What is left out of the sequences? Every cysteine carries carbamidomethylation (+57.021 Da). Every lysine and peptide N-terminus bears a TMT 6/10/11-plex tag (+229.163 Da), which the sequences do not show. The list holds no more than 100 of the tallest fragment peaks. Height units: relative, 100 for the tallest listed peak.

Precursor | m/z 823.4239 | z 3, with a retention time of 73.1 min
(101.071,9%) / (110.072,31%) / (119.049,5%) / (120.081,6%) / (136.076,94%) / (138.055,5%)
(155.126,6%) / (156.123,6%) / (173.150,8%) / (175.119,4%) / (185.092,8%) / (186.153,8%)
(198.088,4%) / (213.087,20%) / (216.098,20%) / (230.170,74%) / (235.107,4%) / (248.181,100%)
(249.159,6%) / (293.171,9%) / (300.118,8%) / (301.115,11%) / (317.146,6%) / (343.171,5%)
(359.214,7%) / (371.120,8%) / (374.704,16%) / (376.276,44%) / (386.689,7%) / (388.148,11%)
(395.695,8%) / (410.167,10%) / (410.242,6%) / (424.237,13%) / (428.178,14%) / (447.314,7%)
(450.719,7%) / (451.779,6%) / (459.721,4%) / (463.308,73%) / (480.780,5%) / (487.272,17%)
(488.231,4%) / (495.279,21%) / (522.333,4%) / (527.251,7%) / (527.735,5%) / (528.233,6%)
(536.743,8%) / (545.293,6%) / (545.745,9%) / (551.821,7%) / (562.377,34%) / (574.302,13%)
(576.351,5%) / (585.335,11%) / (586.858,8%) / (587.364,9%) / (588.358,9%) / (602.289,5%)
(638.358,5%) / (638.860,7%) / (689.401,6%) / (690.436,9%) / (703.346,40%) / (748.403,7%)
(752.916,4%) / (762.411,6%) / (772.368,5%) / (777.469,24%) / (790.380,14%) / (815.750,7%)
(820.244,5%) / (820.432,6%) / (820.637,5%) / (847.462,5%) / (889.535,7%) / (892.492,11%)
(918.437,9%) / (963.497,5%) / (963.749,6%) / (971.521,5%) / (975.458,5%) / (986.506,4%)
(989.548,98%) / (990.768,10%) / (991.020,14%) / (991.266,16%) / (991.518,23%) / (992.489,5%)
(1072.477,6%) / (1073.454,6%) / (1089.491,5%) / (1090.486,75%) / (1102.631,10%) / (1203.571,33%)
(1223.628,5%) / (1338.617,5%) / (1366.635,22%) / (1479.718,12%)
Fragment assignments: 376.276: y1; 463.308: y2; 562.377: y3; 690.436: y4; 777.469: y5; 892.492: y6; 989.548: y7; 495.279: y7^2; 1102.631: y8; 551.821: y8^2; 359.214: b1; 487.272: b3; 574.302: b4; 703.346: b5; 790.380: b6; 918.437: b7; 975.458: b8; 1090.486: b9; 1203.571: b10; 1366.635: b11; 1479.718: b12; 772.368: b6-H2O; 1072.477: b9-H2O; 1073.454: b9-NH3; 185.092: int(PD-CO); 198.088: int(SQ-H2O); 213.087: int(PD); 216.098: int(SQ); 300.118: int(PDS); 301.115: int(QGD); 388.148: int(SQGD); 428.178: int(PDSQ); 527.251: int(PDSQV); 101.071: immonium Q; 136.076: immonium Y; 230.170: intact tag
Peptide: EGASESQGDLYLPDSQVSK, 0.99
PTMs: only the fixed ones
Monoisotopic mass: 2467.2484 Da
Error: +0.6 ppm
Matched intensity: 60%

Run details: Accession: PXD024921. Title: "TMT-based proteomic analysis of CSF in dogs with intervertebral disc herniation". This sample is of Canis lupus familiaris origin. Experimental condition: material: cerebrospinal fluid; multiplexed groups: intervertebral disc herniation and healthy control, with pooled internal standard. The digest was prepared with trypsin. Instrument used: Q Exactive Plus.